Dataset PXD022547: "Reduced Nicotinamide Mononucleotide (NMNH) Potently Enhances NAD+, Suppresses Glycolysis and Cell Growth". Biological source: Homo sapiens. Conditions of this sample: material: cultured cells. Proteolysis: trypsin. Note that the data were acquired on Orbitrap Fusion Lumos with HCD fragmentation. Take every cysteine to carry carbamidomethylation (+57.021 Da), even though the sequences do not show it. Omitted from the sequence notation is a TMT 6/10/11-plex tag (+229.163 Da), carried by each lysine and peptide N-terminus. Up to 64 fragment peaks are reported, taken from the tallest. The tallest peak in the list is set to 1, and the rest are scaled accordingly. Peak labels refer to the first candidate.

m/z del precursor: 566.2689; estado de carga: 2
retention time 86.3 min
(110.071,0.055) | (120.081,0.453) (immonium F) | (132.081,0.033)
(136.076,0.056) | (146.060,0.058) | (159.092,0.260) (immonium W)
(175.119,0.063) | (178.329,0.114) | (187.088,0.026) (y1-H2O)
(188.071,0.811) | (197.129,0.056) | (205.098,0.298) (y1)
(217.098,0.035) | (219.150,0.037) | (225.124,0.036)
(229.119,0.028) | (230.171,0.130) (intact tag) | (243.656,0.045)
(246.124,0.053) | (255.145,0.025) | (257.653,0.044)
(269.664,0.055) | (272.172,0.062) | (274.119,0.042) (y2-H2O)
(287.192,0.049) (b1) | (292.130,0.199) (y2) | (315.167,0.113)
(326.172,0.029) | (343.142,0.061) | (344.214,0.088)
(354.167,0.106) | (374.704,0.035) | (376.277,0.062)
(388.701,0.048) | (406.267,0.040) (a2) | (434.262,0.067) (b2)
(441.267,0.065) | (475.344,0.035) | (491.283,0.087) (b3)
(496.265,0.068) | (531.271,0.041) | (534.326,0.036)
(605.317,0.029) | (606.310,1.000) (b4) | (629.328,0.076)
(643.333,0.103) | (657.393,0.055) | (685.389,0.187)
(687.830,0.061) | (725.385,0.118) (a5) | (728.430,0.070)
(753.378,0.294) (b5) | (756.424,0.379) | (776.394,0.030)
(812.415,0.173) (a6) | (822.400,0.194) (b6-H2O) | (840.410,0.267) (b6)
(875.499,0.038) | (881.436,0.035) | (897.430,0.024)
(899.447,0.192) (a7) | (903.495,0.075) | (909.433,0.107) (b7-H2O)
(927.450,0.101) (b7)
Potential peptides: {"GFGDFSSW": "high"}
Modifications: only the fixed ones
Elemental formula: C51[13C]4H71N10[15N]O15
Theoretical neutral mass: 1130.5236 Da
Intensity explained: 53%
Backbone bonds with an ion: 7 of 7
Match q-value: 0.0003
Organism: Homo sapiens
Stretches of unproven order: none
Another precursor seems to contribute: FHDFLGDSWGILFSHPR (4+, m/z 565.79): y1 175.119, y2 272.172, y4 496.265, b3 629.328, y5 643.333, b4 776.394